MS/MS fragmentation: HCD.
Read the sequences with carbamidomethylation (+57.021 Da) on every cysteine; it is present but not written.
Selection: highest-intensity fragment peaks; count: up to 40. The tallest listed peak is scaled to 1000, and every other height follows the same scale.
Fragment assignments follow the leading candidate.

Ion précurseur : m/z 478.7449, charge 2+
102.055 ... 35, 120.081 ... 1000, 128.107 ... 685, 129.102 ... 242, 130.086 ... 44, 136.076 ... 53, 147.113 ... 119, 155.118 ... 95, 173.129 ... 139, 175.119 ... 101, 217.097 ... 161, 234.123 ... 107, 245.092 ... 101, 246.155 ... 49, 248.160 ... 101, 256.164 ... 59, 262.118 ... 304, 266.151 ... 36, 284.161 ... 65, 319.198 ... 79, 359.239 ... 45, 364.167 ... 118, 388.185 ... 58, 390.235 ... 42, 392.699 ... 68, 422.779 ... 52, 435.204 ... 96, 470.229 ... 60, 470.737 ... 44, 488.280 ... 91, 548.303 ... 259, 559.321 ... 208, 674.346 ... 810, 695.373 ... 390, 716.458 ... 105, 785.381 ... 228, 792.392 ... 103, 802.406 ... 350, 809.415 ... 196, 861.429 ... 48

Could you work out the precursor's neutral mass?
The calculation (m/z − 1.00728) × 2 returns 955.475 Da.

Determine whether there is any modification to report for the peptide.
Negative.

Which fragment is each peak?
147.113 y1 | 248.160 y2 | 319.198 y3 | 390.235 y4 | 548.303 y6 | 695.373 y7 | 809.415 y8 | 262.118 b2 | 129.102 y1-18 | 130.086 y1-17 | 792.392 y8-17 | 245.092 b2-17 | 234.123 a2 | 470.229 precursor-17(2+) | 120.081 immonium F

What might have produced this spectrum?
FNFASAATK, confident